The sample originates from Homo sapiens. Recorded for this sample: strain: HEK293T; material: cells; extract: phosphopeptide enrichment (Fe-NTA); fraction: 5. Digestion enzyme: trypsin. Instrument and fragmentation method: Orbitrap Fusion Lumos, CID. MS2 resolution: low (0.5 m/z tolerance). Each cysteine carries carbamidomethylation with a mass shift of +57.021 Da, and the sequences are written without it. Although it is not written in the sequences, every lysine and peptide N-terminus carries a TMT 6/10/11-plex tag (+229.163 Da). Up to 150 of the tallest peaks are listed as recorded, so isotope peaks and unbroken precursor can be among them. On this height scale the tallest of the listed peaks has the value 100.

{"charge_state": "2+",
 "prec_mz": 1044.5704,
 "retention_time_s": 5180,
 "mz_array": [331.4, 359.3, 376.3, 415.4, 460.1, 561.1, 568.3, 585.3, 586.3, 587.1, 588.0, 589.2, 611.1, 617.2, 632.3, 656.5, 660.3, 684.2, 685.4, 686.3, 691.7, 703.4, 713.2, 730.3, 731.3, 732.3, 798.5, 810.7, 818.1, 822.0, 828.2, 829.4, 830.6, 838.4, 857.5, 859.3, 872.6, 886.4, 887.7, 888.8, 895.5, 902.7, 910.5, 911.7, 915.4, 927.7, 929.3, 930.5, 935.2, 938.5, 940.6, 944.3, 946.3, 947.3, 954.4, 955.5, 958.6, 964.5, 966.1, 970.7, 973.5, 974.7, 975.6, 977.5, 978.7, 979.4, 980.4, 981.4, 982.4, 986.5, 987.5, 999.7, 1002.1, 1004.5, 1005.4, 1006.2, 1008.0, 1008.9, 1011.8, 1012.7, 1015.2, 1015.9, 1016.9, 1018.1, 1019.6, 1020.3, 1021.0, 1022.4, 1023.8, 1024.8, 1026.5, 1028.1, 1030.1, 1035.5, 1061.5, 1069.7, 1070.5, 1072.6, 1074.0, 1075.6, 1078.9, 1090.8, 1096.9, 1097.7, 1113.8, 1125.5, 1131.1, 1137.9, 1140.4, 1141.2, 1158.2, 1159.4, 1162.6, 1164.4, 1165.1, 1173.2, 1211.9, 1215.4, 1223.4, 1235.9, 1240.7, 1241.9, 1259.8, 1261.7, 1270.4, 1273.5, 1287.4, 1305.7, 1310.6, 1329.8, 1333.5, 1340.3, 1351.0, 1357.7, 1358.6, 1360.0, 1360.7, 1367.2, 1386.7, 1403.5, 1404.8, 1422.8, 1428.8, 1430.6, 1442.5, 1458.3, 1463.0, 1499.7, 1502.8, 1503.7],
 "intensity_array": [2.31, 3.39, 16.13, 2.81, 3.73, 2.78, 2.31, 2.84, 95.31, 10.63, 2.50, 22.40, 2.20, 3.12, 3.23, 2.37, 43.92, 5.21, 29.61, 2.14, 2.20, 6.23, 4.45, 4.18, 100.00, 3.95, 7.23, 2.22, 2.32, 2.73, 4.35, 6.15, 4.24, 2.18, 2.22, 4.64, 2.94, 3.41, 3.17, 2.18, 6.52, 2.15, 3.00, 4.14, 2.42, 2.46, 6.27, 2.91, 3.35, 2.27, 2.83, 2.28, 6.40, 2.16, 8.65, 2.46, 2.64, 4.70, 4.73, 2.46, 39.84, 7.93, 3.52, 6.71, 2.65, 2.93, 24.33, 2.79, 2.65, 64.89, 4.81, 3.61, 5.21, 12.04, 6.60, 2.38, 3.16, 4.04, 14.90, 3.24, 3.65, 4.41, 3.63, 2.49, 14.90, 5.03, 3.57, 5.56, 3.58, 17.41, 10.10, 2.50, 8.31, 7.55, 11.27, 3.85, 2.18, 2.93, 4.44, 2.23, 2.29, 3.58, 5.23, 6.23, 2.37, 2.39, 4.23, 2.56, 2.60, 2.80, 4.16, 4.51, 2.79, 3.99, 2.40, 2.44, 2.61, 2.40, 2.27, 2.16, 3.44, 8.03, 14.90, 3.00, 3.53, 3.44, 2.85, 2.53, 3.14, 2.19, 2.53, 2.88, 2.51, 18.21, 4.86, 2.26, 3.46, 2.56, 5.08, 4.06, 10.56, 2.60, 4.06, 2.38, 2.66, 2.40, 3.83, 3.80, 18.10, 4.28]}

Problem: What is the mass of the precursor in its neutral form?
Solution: 2087.126 Da [(m/z − 1.00728) × 2].

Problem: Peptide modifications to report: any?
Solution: Yes, as follows: phosphorylation on S8.

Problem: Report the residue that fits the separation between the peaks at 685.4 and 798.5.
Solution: The gap is 113.1, which matches leucine or isoleucine (L/I), residue mass 113.1.

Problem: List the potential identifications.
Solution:
#1 ETEAAPTS(+79.97)PPIVPLK	98%

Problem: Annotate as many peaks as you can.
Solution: [(376.3, "y1"), (568.3, "y3-18"), (586.3, "y3"), (587.1, "y3 13C"), (589.2, "b3"), (632.3, "a4"), (660.3, "b4"), (685.4, "y4"), (686.3, "y4 13C"), (703.4, "a5"), (731.3, "b5"), (732.3, "b5 13C"), (798.5, "y5"), (895.5, "y6"), (1061.5, "y8-98"), (1162.6, "y9-98"), (1259.8, "y10-98"), (1305.7, "b11-98"), (1357.7, "y10"), (1358.6, "y10 13C"), (1404.8, "b12-98"), (1428.8, "y11"), (1502.8, "b12"), (1503.7, "b12 13C")]